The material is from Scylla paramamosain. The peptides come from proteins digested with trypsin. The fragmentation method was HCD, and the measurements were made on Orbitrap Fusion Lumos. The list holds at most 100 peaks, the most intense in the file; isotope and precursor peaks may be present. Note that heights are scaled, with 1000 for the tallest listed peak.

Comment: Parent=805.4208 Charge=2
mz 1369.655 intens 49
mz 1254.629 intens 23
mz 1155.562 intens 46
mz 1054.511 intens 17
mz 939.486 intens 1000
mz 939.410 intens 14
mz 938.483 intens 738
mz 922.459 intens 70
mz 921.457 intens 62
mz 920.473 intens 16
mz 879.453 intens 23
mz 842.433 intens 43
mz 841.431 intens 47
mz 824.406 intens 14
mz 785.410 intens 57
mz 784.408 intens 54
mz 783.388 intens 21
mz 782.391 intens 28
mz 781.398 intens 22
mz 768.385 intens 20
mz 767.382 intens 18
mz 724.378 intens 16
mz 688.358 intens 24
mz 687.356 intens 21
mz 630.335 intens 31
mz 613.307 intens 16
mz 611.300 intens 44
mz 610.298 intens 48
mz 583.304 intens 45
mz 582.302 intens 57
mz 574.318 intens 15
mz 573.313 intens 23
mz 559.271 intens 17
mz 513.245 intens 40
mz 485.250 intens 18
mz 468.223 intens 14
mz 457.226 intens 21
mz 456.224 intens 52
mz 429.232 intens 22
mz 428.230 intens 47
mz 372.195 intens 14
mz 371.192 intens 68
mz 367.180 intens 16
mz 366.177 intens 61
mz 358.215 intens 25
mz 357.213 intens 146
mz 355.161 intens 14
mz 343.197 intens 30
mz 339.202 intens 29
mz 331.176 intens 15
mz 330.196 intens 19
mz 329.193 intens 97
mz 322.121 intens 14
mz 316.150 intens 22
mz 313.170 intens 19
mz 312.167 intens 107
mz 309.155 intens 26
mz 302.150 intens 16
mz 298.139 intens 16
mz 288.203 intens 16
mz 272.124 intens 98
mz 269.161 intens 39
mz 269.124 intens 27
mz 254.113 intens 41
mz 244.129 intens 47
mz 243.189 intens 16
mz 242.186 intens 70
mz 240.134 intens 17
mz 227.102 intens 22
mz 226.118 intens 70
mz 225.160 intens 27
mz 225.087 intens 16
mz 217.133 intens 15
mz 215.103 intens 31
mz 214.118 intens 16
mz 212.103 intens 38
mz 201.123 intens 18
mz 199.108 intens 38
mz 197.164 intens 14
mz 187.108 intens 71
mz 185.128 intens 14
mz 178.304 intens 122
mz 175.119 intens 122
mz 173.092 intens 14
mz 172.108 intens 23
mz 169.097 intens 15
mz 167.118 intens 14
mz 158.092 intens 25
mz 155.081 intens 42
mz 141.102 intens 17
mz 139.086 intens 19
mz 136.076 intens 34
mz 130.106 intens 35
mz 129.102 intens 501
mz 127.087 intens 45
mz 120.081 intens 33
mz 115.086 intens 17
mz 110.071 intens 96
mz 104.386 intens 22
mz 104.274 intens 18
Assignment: LKDVTDPGPGGPFPGR - 98%
PTMs: none
Calculated monoisotopic mass: 1608.8260 Da
Precursor error: +0.6 ppm
Bonds covered: 10 of 15
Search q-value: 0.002
Species: Scylla paramamosain
Ion assignments:
| m/z | ion |
|---|---|
| 175.119 | y1 |
| 329.193 | y3 |
| 573.313 | y5 |
| 630.335 | y6 |
| 687.356 | y7 |
| 784.408 | y8 |
| 841.431 | y9 |
| 938.483 | y10 |
| 242.186 | b2 |
| 357.213 | b3 |
| 158.092 | y1-NH3 |
| 312.167 | y3-NH3 |
| 613.307 | y6-NH3 |
| 767.382 | y8-NH3 |
| 824.406 | y9-NH3 |
| 921.457 | y10-NH3 |
| 225.160 | b2-NH3 |
| 339.202 | b3-H2O |
| 212.103 | internal GPG |
| 269.124 | internal GPGG |
| 298.139 | internal DVT-H2O |
| 302.150 | internal GPF |
| 309.155 | internal PGPG |
| 316.150 | internal DVT |
| 343.197 | internal KDV |
| 366.177 | internal PGPGG |
| 456.224 | internal PGGPF |
| 120.081 | F immonium |
| 243.189 | b2+i |
| 313.170 | y3-NH3+i |
| 330.196 | y3+i |
| 358.215 | b3+i |
| 367.180 | internal PGPGG+i |
| 457.226 | internal PGGPF+i |
| 574.318 | y5+i |
| 842.433 | y9+i |
| 922.459 | y10-NH3+i |